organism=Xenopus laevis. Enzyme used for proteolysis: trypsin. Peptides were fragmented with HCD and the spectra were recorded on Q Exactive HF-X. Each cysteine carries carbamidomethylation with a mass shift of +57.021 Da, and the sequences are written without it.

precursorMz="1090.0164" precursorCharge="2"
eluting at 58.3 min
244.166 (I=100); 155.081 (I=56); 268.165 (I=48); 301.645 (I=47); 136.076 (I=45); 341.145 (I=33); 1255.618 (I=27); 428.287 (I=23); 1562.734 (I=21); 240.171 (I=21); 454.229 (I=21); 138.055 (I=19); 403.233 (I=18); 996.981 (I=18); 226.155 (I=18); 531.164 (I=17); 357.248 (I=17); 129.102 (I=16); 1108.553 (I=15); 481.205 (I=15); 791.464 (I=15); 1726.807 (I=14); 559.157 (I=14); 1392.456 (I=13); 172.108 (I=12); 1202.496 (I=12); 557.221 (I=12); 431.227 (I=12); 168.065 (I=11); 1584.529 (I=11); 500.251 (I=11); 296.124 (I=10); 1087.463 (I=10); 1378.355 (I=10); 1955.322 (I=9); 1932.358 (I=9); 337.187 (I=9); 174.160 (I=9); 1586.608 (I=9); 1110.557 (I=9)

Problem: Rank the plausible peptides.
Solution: DAPGLYGSYFSDDSYIALPK
Match probability: 0.99

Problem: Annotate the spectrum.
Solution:
244.17 y2
155.08 internal PG
268.17 internal PGL
136.08 imm Y
341.15 b4
1255.62 y11
428.29 y4
1562.73 y14
454.23 b5
996.98 y18^2
226.16 y2-18
357.25 y3
129.10 y1-18
1108.55 y10
791.46 y7
431.23 internal PGLY

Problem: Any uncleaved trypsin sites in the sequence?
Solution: It has none.

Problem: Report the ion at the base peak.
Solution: What appears at m/z 244.166 is y2, namely the last 2 residues (PK), charge 1+.

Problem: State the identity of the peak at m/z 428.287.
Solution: Assignment for m/z 428.287: y4, i.e. the last 4 residues (ALPK), charge 1+.

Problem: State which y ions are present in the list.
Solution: y2, y3, y4, y7, y10, y11, y14 and y18.